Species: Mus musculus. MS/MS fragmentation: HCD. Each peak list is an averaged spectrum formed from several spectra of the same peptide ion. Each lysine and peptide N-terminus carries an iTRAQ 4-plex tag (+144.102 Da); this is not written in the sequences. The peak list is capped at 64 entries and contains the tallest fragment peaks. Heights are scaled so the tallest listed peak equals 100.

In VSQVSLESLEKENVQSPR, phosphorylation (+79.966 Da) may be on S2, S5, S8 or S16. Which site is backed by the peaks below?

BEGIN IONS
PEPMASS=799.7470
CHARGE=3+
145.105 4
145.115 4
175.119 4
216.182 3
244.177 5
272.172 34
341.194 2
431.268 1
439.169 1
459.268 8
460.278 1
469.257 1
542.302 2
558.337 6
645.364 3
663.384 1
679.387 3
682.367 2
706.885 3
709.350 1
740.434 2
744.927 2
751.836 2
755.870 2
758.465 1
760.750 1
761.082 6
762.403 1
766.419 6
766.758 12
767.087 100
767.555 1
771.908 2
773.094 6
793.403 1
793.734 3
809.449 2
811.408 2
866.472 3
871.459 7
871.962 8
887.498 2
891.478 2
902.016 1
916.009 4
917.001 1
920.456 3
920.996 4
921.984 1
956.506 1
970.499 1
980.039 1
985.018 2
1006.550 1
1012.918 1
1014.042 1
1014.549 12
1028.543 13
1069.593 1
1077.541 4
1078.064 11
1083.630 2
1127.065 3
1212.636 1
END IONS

The site is S16, and the peptide is written VSQVSLESLEKENVQS[Phospho]PR. The modification must be on S16, not on S8, to fit b12++ at 809.449, b13++ at 866.472 and b14++ at 916.009. b5 at 645.364, b13++ at 866.472 and b14++ at 916.009 will fit S16 but will not fit S5. b3 at 459.268, b4 at 558.337 and b14++ at 916.009 can be explained by S16 but not by S2.

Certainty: 99%
Peak labels: 175.119 (y1); 272.172 (y2); 439.169 (y3); 755.870 (y11++); 920.456 (y14++); 1077.541 (y17++); 244.177 (b1); 459.268 (b3); 558.337 (b4); 645.364 (b5); 758.465 (b6); 887.498 (b7); 744.927 (b11++); 809.449 (b12++); 866.472 (b13++); 916.009 (b14++); 980.039 (b15++); 341.194 (y3-H3PO4); 469.257 (y4-H3PO4); 682.367 (y6-H3PO4); 811.408 (y7-H3PO4); 542.302 (y8-H3PO4++); 1212.636 (y9-H3PO4); 706.885 (y11-H3PO4++); 871.459 (y14-H3PO4++); 920.996 (y15-H3PO4++); 985.018 (y16-H3PO4++); 1028.543 (y17-H3PO4++); 740.434 (b6-H2O); 956.506 (b8-H2O); 1069.593 (b9-H2O); 1014.549 (b16-H3PO4++); 216.182 (a1); 431.268 (a3); 767.087 (p-H3PO4+++); 793.734 (p-H2O+++); 460.278 (b3 M+1); 871.962 (y14-H3PO4++ M+1)